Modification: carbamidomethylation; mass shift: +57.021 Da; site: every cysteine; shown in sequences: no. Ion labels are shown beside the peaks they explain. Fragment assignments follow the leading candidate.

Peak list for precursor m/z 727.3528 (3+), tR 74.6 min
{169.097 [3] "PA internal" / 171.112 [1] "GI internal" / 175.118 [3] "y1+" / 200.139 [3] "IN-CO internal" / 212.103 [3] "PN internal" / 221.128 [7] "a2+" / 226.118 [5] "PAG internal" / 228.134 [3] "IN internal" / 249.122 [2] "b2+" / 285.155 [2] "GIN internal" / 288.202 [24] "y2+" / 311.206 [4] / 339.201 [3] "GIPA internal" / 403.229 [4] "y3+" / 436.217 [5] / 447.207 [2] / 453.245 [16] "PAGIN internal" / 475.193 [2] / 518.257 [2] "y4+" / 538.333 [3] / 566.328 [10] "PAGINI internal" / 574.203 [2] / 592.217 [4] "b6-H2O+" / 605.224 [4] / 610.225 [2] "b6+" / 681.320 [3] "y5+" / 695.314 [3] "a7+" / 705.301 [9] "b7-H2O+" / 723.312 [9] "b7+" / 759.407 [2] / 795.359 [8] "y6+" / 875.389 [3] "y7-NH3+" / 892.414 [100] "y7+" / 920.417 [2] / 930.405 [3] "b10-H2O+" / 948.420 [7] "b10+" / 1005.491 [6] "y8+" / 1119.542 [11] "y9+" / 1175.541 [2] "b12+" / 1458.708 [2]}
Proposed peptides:
1. TFCGSGIPAGINIPNYDDIR | 0.99
Modifications: only the fixed ones
Formula: C95H146N26O31S
Monoisotopic mass: 2179.0368 Da
Mass error: -0.1 ppm
Explained intensity: 91%
Cleavages seen: 13 of 19
Source protein: Dipeptidyl peptidase 3 (SMACR_04358, A0A8S9A2N1)
Protein positions: 443-462
Measured neutral mass: 2179.037 Da
Order taken from the database: T1-F2, C3-G6, P8-G10

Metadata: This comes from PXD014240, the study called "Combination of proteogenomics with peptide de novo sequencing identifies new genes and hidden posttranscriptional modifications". Sample species: Sordaria macrospora. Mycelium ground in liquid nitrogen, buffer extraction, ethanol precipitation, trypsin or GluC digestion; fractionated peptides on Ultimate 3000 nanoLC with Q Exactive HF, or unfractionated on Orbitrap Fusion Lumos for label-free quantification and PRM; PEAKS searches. Experimental condition: strain: R19027 (wild type); genotype: wild type; genome: PRJNA391581; material: mycelium; time: 7 days; medium: BMM liquid medium; method: trypsin digestion, pH 8. Proteolytic enzyme: trypsin.